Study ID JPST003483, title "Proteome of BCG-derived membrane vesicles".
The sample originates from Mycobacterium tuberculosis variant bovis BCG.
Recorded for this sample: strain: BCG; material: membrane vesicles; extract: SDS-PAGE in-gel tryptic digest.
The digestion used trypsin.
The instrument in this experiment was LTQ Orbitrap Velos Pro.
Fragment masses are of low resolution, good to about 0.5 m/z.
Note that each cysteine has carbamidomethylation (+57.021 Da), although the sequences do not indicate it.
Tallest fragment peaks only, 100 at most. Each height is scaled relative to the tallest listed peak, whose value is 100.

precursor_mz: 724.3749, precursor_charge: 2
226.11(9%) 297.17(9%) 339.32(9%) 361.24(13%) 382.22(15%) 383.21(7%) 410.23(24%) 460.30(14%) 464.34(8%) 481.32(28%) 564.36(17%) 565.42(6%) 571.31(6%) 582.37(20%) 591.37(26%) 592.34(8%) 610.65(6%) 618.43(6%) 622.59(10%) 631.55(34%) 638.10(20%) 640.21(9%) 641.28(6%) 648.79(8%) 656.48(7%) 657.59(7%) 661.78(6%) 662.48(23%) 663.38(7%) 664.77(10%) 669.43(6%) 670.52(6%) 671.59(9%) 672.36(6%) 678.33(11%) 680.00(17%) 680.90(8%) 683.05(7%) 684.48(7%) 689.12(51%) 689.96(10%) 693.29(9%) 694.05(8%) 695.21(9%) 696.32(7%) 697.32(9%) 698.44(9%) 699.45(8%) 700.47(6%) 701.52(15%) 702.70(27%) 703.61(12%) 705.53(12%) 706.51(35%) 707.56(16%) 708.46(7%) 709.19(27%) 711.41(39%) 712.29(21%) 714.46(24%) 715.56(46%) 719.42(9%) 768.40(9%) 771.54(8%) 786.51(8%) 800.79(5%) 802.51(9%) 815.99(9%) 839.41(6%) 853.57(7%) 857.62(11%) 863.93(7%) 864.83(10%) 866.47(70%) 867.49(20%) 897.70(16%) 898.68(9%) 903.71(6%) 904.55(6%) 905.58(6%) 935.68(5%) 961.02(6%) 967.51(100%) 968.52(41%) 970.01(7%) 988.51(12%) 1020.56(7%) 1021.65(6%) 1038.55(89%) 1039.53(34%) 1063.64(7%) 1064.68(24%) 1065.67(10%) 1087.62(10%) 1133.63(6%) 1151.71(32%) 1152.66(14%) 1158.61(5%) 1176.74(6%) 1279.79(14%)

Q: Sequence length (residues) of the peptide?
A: A total of 14 residues.

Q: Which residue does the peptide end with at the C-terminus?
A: R, arginine.

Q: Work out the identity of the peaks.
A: 361.24 (y3 +ADR), 460.30 (y4 +V), 591.37 (y5 +M), 662.48 (y6 +A), 719.42 (y7 +G), 866.47 (y8 +F), 967.51 (y9 +T), 1038.55 (y10 +A), 1151.71 (y11 +I), 1279.79 (y12 +Q), 689.12 (y13²⁺ +P), 297.17 (b3 +APQ), 410.23 (b4 +I), 481.32 (b5 +A), 582.37 (b6 +T), 786.51 (b8 +FG), 857.62 (b9 +A), 988.51 (b10 +M), 1087.62 (b11 +V), 1158.61 (b12 +A), 1020.56 (y10-H2O), 1133.63 (y11-H2O), 631.55 (y12-H2O²⁺), 464.34 (b5-NH3), 564.36 (b6-H2O), 711.41 (b7-H2O), 768.40 (b8-H2O), 839.41 (b9-H2O), 382.22 (a4), 715.56 (precursor-H2O²⁺), 592.34 (y5 iso1), 663.38 (y6 iso1), 712.29 (b7-H2O iso1), 867.49 (y8 iso1), 968.52 (y9 iso1), 1039.53 (y10 iso1), 1152.66 (y11 iso1)

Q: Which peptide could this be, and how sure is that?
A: APQIATFGAMVADR (confident)

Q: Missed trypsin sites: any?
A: Zero.

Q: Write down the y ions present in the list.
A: y3, y4, y5, y6, y7, y8, y9, y10, y11, y12 and y13.